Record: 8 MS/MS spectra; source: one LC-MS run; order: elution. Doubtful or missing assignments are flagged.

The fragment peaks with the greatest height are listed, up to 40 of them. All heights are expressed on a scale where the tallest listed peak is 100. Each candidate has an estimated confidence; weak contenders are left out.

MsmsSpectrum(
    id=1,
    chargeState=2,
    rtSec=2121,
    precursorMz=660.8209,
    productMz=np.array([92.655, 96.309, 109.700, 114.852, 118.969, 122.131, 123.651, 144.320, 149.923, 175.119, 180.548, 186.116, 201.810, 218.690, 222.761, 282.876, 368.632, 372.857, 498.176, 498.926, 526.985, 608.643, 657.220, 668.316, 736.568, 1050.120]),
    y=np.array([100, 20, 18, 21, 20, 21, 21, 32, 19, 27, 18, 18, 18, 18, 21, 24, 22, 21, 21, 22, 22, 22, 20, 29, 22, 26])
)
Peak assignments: nothing assigned
Proposed sequence: none found
Precursor neutral mass: 1319.627 Da

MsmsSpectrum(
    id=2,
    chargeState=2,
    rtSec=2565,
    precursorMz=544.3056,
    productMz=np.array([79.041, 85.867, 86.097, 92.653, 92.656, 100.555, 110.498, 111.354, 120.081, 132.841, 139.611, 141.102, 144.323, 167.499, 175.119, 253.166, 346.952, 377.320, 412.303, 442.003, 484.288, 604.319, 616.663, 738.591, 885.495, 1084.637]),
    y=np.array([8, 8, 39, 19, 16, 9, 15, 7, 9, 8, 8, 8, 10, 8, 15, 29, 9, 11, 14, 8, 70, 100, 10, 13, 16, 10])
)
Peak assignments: nothing assigned
Proposed sequence: unidentified
Precursor neutral mass: 1086.597 Da

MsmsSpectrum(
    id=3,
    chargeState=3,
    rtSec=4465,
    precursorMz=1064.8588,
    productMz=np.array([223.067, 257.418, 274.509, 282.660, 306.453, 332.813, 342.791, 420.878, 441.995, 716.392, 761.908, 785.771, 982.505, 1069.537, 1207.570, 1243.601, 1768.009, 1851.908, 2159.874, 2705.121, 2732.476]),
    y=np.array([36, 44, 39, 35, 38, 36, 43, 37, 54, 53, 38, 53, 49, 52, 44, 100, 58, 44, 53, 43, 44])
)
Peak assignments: nothing assigned
Proposed sequence: no reliable match
Precursor neutral mass: 3191.555 Da

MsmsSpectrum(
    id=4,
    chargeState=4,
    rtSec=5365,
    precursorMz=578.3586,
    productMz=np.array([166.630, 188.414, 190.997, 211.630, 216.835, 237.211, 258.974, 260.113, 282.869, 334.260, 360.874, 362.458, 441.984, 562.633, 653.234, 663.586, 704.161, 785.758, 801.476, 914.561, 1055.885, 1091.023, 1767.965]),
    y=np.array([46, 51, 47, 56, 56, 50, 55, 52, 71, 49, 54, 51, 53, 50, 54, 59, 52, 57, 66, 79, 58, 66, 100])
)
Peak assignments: nothing assigned
Proposed sequence: not identified
Precursor neutral mass: 2309.405 Da

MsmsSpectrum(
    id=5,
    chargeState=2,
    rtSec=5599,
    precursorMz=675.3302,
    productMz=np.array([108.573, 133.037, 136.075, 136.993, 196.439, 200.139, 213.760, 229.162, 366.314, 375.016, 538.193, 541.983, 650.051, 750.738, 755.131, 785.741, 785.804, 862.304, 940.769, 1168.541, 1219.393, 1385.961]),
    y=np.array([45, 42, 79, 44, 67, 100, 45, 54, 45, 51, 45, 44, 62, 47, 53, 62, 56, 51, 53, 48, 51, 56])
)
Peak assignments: b2 +AK 200.139
Proposed sequence: AKPFAC[Carbamidomethyl]IEEER
Confidence: 0.30
Alternative assignments: anything else (0.70)
Precursor neutral mass: 1348.646 Da

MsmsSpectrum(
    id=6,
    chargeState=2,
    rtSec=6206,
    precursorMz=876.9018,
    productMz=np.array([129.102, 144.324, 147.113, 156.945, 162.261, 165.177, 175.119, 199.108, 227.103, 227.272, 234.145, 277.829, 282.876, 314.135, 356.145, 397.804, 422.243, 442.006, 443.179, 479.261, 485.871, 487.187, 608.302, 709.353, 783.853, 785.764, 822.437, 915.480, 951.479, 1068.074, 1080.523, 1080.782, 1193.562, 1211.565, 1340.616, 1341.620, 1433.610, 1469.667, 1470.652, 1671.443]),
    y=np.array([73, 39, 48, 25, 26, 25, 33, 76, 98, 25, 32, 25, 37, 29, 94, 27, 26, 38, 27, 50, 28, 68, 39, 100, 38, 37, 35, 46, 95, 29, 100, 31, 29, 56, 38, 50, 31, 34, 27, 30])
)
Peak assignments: nothing assigned
Proposed sequence: unknown
Precursor neutral mass: 1751.789 Da

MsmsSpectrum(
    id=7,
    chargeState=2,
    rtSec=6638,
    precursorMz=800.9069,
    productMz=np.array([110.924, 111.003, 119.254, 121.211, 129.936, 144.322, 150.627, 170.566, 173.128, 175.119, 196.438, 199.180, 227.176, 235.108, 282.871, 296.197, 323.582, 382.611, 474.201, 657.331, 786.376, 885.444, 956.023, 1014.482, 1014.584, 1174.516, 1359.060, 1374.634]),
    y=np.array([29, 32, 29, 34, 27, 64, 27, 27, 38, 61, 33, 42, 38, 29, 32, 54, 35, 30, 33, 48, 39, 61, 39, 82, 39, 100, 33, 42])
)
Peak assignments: nothing assigned
Proposed sequence: no confident match
Precursor neutral mass: 1599.799 Da

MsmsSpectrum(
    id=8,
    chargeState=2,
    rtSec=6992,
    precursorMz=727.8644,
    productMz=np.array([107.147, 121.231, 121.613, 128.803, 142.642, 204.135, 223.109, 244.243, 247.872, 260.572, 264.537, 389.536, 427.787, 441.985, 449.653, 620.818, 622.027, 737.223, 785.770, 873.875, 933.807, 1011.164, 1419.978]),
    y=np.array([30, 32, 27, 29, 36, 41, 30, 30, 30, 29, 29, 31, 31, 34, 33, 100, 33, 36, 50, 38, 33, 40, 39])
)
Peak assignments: nothing assigned
Proposed sequence: not identified
Precursor neutral mass: 1453.714 Da

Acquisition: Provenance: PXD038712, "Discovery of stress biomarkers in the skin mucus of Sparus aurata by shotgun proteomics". The material is from Sparus aurata. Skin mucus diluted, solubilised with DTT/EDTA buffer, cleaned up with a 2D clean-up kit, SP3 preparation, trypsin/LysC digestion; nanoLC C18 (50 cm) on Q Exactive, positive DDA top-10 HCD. Experimental condition: material: skin mucus; treatment: hypoxia. Digestion: trypsin. Measurements were performed with Q Exactive as the instrument.